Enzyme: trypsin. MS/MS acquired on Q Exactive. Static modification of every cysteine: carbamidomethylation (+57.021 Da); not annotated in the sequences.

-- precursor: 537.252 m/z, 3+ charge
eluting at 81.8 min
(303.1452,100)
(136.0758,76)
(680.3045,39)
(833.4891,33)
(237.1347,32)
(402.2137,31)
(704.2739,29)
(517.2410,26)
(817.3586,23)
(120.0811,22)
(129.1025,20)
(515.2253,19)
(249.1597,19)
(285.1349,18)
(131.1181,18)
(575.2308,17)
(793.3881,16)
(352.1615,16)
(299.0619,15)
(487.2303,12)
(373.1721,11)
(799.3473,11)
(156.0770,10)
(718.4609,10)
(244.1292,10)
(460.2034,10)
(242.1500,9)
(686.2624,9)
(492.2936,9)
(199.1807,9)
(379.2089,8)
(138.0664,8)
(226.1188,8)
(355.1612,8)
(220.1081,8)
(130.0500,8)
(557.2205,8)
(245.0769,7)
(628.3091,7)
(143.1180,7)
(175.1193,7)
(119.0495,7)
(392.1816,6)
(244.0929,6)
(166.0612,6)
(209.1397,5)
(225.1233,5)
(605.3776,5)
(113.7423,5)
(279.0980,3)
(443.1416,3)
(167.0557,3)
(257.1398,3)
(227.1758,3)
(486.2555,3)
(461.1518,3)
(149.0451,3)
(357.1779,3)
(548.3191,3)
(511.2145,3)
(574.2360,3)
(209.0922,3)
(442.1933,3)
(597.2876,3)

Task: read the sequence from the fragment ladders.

The precursor m/z of 537.252 at charge 3+ translates to a neutral mass of 1608.734 Da.

y series, read from the C-terminus, starting from water plus a proton (19.018):
y2 303.1452: +284.1274 = possibly F + H (order not shown)
y3 402.2137: +99.0685 = V
y4 517.2410: +115.0273 = D
y5 680.3045: +163.0635 = Y
y6 793.3881: +113.0836 = L/I
Gap between the last y ion and the whole peptide (MH+): 816.35 = residues left unassigned

b series, read from the N-terminus, starting from a proton (1.007):
b2 244.1292: +243.1219 = possibly D + K, or R + S (order not shown)
b3 373.1721: +129.0429 = E
b4 460.2034: +87.0313 = S
b5 575.2308: +115.0274 = D
b6 704.2739: +129.0431 = E
b7 817.3586: +113.0847 = L/I

Putting the steps together: (243.1219 Da)ESDELLYDV(284.1274 Da). This is not a full sequence. L is written for L/I.

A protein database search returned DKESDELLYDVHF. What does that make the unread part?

Gap 243.1219 -> DK (243.122)
Gap 284.1274 -> HF (284.127)
Total: 1608.731 Da calculated, 1608.734 Da from the precursor.

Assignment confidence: secure
Annotation:
| m/z | ion |
|---|---|
| 120.0811 | imm(F) |
| 136.0758 | imm(Y) |
| 199.1807 | int. LL-28 |
| 209.1397 | int. VH-28 |
| 226.1188 | b2-18 |
| 227.1758 | int. LL |
| 237.1347 | int. VH |
| 244.1292 | b2 |
| 245.0769 | int. DE |
| 279.0980 | int. YD |
| 285.1349 | y2-18 |
| 303.1452 | y2 |
| 352.1615 | int. DVH |
| 355.1612 | b3-18 |
| 373.1721 | b3 |
| 392.1816 | int. LYD |
| 402.2137 | y3 |
| 442.1933 | b4-18 |
| 460.2034 | b4 |
| 461.1518 | int. ESDE |
| 515.2253 | int. YDVH |
| 517.2410 | y4 |
| 557.2205 | b5-18 |
| 575.2308 | b5 |
| 680.3045 | y5 |
| 686.2624 | b6-18 |
| 704.2739 | b6 |
| 793.3881 | y6 |
| 799.3473 | b7-18 |
| 817.3586 | b7 |